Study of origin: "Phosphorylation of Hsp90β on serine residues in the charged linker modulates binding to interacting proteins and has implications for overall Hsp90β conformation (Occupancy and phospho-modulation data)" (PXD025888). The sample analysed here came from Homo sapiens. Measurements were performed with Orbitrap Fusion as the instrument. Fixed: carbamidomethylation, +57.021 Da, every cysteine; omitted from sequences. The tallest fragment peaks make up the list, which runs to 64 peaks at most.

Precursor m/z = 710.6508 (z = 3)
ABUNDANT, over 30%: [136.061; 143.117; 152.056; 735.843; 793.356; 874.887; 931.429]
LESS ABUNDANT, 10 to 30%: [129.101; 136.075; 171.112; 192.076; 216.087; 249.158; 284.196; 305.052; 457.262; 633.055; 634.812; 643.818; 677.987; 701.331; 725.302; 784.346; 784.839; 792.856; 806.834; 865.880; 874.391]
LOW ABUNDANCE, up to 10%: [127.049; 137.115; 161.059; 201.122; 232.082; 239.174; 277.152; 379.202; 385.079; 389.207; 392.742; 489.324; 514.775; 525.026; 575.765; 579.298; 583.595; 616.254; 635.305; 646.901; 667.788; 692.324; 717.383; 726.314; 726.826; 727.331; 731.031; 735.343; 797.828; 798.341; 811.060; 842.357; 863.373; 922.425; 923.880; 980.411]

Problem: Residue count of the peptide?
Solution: Number of residues: 17.

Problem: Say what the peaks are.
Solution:
489.324	y4
392.742	y6++
457.262	y7++
514.775	y8++
579.298	y9++
643.818	y10++
701.331	y11++
784.839	y12++
923.880	y14++
616.254	y14+++
980.411	y15++
171.112	b2
284.196	b3
137.115	y1-H2O
634.812	y10-H2O++
635.305	y10-NH3++
692.324	y11-H2O++
735.843	y12-H3PO4++
793.356	y13-H3PO4++
874.887	y14-H3PO4++
931.429	y15-H3PO4++
143.117	a2
677.987	precursor-H3PO4+++
249.158	LY-CO internal
277.152	LY internal
136.075	imm. Y

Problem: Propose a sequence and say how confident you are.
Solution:
* GLLYDS(+79.97)DEEDEER(+10.01)PAR(+10.01)K(+8.01) [99%]